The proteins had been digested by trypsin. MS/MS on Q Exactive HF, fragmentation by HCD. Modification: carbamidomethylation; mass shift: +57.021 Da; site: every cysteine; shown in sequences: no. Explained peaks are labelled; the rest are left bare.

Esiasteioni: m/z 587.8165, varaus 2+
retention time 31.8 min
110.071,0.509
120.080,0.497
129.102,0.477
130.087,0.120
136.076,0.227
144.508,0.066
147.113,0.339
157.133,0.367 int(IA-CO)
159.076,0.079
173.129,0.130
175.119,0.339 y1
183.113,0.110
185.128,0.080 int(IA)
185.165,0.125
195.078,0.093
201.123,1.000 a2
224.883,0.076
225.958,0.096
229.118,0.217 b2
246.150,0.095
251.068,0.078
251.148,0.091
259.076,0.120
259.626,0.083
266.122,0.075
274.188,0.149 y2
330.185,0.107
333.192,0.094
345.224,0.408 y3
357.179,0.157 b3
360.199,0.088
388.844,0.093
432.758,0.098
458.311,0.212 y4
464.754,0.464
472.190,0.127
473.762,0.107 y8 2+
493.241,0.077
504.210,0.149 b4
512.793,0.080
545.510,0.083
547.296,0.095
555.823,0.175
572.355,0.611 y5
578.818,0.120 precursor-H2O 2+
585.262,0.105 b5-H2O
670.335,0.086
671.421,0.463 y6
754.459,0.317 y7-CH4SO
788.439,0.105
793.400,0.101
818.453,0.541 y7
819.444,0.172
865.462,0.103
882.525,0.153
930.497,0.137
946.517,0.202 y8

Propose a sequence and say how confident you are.
1) DLQM[Oxidation]VNIAVR, probability 0.99

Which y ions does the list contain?
y1, y2, y3, y4, y5, y6, y7 and y8.

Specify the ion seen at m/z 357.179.
The peak at m/z 357.179 is the ion b3, which here means the first 3 residues (DLQ), charge 1+.